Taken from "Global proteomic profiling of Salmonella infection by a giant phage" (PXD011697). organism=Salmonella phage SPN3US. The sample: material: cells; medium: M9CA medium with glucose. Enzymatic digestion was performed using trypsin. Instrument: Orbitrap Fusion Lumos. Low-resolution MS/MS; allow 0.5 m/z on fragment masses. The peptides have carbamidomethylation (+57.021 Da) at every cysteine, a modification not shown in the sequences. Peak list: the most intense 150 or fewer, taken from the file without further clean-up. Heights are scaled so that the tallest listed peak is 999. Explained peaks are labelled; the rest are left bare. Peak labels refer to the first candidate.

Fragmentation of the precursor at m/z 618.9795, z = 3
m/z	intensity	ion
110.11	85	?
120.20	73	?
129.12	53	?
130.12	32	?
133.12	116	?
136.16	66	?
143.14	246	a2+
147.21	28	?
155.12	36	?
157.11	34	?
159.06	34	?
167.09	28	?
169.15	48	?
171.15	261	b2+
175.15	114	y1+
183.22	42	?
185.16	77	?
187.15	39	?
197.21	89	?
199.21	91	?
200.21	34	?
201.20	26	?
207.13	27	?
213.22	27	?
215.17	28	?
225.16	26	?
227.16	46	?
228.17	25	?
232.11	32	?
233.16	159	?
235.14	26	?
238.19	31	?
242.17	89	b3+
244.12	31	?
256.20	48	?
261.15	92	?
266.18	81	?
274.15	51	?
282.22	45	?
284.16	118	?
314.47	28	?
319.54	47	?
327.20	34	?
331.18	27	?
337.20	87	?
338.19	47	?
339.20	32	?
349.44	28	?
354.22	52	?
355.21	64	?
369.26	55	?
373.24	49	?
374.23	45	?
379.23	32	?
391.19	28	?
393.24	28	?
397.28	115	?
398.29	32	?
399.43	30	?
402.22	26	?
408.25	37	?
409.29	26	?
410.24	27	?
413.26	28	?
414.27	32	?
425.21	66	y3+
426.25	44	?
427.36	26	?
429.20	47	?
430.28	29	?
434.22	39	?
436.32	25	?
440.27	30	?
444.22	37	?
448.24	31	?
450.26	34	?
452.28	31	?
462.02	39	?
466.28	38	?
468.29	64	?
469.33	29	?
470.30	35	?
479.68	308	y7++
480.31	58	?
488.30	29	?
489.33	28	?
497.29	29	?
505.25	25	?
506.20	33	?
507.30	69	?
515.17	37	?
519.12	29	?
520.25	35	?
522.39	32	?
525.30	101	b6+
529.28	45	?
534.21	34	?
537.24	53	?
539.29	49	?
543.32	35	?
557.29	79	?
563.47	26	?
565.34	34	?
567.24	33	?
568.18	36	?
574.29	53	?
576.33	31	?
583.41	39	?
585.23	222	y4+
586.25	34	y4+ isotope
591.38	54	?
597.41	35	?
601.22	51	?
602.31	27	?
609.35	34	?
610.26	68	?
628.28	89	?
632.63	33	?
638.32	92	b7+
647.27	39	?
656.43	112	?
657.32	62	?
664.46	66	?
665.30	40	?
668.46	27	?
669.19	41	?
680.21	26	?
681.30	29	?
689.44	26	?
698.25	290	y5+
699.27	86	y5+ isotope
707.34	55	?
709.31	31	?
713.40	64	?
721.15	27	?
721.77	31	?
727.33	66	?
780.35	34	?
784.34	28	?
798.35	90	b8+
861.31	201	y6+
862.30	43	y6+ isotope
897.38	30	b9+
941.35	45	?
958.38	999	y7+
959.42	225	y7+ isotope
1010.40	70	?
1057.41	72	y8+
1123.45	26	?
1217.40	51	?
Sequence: AVAPSVLCVPYLCSYR 0.99
Molecular formula: C83H131N21O23S2
Calculated monoisotopic mass: 1853.9168 Da
Mass error: -0.1 ppm
Share of listed intensity explained: 38%
Backbone bonds with an ion: 11 of 15
Source protein: Uncharacterized protein (SPN3US_0028, G5DEC1)
Protein's organism: Salmonella phage
Precursor neutral mass: 1853.917 Da